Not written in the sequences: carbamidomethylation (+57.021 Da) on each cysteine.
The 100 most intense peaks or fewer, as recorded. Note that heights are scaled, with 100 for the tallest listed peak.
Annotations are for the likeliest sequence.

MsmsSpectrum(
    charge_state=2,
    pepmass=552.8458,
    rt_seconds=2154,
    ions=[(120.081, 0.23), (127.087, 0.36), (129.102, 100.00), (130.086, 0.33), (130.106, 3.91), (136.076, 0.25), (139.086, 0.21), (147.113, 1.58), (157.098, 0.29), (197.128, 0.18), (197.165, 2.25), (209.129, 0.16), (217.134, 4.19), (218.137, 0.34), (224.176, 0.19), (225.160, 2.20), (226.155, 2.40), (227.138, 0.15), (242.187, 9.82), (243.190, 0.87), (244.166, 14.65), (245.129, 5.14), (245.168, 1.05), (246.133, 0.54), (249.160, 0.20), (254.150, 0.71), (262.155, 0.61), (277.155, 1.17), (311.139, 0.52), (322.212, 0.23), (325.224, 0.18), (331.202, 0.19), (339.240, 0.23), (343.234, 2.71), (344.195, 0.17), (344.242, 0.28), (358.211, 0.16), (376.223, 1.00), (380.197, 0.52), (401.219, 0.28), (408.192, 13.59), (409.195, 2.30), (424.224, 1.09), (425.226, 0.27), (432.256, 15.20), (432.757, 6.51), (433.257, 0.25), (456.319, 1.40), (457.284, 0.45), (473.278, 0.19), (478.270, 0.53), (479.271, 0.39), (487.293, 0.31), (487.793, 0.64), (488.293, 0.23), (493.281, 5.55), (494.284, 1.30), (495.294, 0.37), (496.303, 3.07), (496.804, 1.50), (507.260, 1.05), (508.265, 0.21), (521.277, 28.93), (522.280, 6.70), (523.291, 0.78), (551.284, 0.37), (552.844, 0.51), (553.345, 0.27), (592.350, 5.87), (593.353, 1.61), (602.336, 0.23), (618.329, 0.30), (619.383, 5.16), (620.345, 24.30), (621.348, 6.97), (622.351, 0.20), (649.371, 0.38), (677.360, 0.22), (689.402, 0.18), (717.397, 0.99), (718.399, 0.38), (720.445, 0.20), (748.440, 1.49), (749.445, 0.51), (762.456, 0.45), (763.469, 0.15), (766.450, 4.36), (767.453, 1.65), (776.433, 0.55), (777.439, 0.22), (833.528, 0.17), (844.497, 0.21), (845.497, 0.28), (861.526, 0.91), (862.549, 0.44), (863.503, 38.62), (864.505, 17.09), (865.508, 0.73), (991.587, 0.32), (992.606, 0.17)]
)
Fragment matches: 147.113 y1, 244.166 y2, 343.234 y3, 456.319 y4, 619.383 y5, 766.450 y6, 863.503 y7, 432.256 y7^2+, 496.303 y8^2+, 242.187 b2, 339.240 b3, 649.371 b5, 762.456 b6, 861.526 b7, 129.102 y1-H2O, 130.086 y1-NH3, 226.155 y2-H2O, 227.138 y2-NH3, 325.224 y3-H2O, 487.793 y8-NH3^2+, 224.176 b2-H2O, 225.160 b2-NH3, 322.212 b3-NH3, 844.497 b7-NH3, 833.528 a7, 552.844 prec^2+, 376.223 internal YLV, 408.192 internal PFY, 424.224 internal FYL, 473.278 internal YLVP, 521.277 internal PFYL, 523.291 internal FYLV, 620.345 internal PFYLV, 717.397 internal PFYLVP, 120.081 imm(F), 136.076 imm(Y), 130.106 y1-H2O iso1, 243.190 b2 iso1, 245.168 y2 iso1, 409.195 internal PFY iso1, 425.226 internal FYL iso1, 432.757 y7^2+ iso1, 433.257 y7^2+ iso2, 488.293 y8-NH3^2+ iso1, 496.804 y8^2+ iso1, 522.280 internal PFYL iso1, 553.345 prec^2+ iso1, 621.348 internal PFYLV iso1, 622.351 internal PFYLV iso2, 718.399 internal PFYLVP iso1, 767.453 y6 iso1, 864.505 y7 iso1, 865.508 y7 iso2
Possible peptides:
- LKPFYLVPK, probability 0.99
Modifications: none; Elemental formula: C57H89N11O11; Precursor error: +2.5 ppm; Source protein: Cyclic GMP-AMP synthase (CGAS, Q8N884); Protein positions: 354-362; Order not fixed by the main ion series: none

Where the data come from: Taxonomy: Homo sapiens. Conditions of this sample: strain: HEK293A; material: cell lysate immunoprecipitate; extract: S-protein agarose pull-down, SDS-PAGE gel slices, trypsin digest. Digestion of the proteins employed trypsin. Measured on LTQ Orbitrap Elite (HCD).